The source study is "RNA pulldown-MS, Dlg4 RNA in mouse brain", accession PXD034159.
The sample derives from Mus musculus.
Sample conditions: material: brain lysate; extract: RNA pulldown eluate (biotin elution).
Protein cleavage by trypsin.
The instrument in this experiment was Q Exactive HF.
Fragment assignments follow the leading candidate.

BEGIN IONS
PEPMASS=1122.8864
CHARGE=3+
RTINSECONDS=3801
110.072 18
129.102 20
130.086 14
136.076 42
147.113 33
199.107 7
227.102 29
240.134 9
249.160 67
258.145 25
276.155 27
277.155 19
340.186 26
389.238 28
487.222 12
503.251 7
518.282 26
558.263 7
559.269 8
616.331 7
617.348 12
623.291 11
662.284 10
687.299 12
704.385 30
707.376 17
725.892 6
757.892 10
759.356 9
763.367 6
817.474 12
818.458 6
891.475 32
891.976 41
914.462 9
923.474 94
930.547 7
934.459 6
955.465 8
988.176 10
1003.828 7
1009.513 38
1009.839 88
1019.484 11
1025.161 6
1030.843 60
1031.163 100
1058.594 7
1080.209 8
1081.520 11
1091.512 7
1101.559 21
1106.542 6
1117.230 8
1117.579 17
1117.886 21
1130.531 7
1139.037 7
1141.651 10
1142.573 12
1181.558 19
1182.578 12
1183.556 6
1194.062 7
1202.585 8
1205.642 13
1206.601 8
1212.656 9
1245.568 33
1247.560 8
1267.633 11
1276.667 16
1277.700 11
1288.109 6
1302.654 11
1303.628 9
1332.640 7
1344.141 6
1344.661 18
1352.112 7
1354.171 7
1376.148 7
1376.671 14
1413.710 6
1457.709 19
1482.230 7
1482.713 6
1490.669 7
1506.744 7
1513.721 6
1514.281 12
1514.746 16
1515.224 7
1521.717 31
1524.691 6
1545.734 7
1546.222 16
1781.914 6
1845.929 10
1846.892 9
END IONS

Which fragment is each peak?
H immonium (110.072), y1-H2O (129.102), y1-NH3 (130.086), Y immonium (136.076), y1 (147.113), a2 (249.160), y2-H2O (258.145), y2 (276.155), b2 (277.155), internal-LPE (340.186), y3 (389.238), internal-PELM[Oxidation] (487.222), b4 (503.251), y4 (518.282), internal-PELM[Oxidation]A (558.263), b5 (616.331), y5 (617.348), internal-PELM[Oxidation]AE (687.299), y6 (704.385), y12^2+ (707.376), y13^2+ (757.892), b6 (763.367), y7 (817.474), y16-CH4SO^2+ (891.475), y16-CH4SO^2+ M+1 (891.976), y16-H2O^2+ (914.462), y16^2+ (923.474), y8 (930.547), y27^3+ (1030.843), y9 (1058.594), b19^2+ (1081.520), parent-CH4SO^3+ (1101.559), parent-NH3^3+ (1117.230), y10-CH4SO (1141.651), b10-CH4SO (1142.573), y21^2+ (1202.585), y10 (1205.642), y11 (1276.667), y23^2+ (1302.654), y24^2+ (1376.148), b13-CH4SO (1457.709), b13 (1521.717), y27^2+ (1545.734), y16 (1845.929)

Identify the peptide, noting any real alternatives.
{"YLPELM[Oxidation]AEKDSLDPSFTHAM[Oxidation]QLLSVEIEK": "almost certain, 99%"}